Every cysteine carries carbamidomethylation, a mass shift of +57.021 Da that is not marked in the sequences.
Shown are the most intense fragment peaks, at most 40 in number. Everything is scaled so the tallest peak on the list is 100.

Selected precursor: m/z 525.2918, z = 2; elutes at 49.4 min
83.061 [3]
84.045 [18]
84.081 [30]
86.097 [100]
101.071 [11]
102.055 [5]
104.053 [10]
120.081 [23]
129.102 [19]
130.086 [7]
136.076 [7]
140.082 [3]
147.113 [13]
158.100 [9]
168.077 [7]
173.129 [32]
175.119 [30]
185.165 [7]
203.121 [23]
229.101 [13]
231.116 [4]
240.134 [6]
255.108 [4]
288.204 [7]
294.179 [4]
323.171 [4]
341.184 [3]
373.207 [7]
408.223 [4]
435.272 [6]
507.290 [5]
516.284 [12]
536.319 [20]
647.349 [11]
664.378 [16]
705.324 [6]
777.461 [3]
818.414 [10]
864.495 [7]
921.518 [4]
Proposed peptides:
#1 QGSLQTFIR	99%
Mods: none
Molecular formula: C46H76N14O14
Calculated monoisotopic mass: 1048.5665 Da
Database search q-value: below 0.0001
Order taken from the database: none
Annotated peaks:
* 175.12 = y1
* 288.20 = y2
* 435.27 = y3
* 536.32 = y4
* 664.38 = y5
* 777.46 = y6
* 864.50 = y7
* 921.52 = y8
* 647.35 = y5-NH3
* 168.08 = b2-H2O
* 255.11 = b3-H2O
* 101.07 = a1
* 516.28 = precursor-H2O^2
* 84.05 = imm Q-NH3
* 86.10 = imm L/I
* 120.08 = imm F

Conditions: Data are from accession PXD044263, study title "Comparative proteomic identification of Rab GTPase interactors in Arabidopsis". Material from Arabidopsis thaliana was analysed. Recorded for this sample: strain: Col-0; material: roots; treatment: naphthyl acetic acid; dose: 5 µM; time: 3 days after treatment (17 days growth); medium: 0.3x Murashige and Skoog, 1% sucrose, liquid; extract: anti-GFP co-immunoprecipitation of crosslinked microsomes. The sample was digested using trypsin. MS used: Q Exactive.